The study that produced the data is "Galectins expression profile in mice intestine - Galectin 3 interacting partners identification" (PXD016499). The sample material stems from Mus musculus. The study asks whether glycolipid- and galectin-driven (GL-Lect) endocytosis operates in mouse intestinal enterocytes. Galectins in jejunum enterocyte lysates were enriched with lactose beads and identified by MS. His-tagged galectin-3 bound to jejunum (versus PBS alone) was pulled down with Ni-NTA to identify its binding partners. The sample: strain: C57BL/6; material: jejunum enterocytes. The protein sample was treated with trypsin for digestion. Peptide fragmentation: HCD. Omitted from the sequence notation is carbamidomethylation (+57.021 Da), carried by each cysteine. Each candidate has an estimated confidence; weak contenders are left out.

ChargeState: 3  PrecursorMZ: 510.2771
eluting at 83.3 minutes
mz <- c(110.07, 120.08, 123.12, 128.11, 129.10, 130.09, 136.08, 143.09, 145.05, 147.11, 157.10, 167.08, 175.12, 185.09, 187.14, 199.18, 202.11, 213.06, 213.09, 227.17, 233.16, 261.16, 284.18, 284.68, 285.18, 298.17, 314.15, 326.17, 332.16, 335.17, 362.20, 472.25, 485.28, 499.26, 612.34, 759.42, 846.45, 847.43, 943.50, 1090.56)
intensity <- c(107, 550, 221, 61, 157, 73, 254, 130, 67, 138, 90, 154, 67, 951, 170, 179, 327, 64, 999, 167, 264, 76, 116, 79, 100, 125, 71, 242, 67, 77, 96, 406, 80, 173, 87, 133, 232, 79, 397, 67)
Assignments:
y1	147.11
y3	362.20
y4	499.26
y5	612.34
y6	759.42
y7	846.45
y8	943.50
y8++	472.25
y9	1090.56
b2	213.09
b3	326.17
y1-H2O	129.10
y1-NH3	130.09
a2	185.09
a3	298.17
int(IL-CO)	199.18
int(IL)	227.17
int(LF-CO)	233.16
int(LF)	261.16
int(FPS-H2O)	314.15
int(FPS)	332.16
H immonium	110.07
F immonium	120.08
Rank 1: (+26.02)-DAILFPSFIHSQK [toss-up, 45%]; or (+26.02)-DALLFPSFIHSQK [toss-up, 45%]